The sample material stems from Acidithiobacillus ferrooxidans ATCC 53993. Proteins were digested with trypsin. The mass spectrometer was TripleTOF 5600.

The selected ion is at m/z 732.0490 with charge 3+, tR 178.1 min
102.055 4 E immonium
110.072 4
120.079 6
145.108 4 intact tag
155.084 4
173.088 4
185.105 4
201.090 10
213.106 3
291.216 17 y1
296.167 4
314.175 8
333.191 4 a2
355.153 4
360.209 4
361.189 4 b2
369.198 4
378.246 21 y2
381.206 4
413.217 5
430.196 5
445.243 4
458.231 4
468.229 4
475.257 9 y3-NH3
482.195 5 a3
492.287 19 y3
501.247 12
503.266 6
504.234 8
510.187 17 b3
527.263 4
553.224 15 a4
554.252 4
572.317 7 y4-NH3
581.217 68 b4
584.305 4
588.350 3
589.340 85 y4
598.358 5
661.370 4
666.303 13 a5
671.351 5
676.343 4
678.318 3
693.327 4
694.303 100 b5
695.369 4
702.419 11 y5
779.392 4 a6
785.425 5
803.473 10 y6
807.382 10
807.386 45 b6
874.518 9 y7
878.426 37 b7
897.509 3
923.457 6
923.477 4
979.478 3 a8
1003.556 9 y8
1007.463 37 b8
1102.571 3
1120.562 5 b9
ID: (itraq4)-SEC(mmts)AIIAELAEATLPNSK(itraq4) (0.99)
Modified residues: an iTRAQ 4-plex tag on the N-terminus, methylthio (MMTS) blocking on C3 and an iTRAQ 4-plex tag on K18
Chemical formula: C88[13C]6H160N22[15N]2O31S2
Theoretical neutral mass: 2193.1265 Da
Precursor mass error: -0.6 ppm
Explained intensity: 75%
Protein match: CbbBc protein (DN052_07920, A0A2W1K411)
Protein positions: 541-558
Protein's organism: Acidithiobacillus ferrooxidans